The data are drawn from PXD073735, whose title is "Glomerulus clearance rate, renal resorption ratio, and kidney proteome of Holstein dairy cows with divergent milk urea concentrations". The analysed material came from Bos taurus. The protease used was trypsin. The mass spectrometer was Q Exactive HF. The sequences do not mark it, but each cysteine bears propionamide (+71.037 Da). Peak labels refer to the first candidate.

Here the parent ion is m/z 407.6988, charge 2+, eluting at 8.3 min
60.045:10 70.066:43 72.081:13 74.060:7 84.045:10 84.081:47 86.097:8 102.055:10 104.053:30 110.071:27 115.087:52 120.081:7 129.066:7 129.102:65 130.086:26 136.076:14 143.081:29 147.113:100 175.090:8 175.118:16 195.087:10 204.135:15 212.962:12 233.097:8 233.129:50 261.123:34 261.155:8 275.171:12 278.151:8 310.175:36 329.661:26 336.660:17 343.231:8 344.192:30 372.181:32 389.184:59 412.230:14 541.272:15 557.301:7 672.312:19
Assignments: 84.045 imm. E-H2O; 84.081 imm. K-NH3; 102.055 imm. E; 104.053 imm. M; 110.071 imm. H; 115.087 a2; 129.066 AG internal; 129.102 y1-H2O; 130.086 y1-NH3; 143.081 b2; 147.113 y1; 204.135 y2; 275.171 y3; 336.660 y6(2+); 372.181 y7(2+); 412.230 y4; 541.272 y5; 672.312 y6
Putative IDs:
- AAMEHAGK (prob. 99%)
Elemental formula: C33H55N11O11S | Calculated mass: 813.3803 Da | Share of listed intensity explained: 56% | Bond coverage: 7 of 7 | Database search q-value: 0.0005 | Precursor neutral mass: 813.383 Da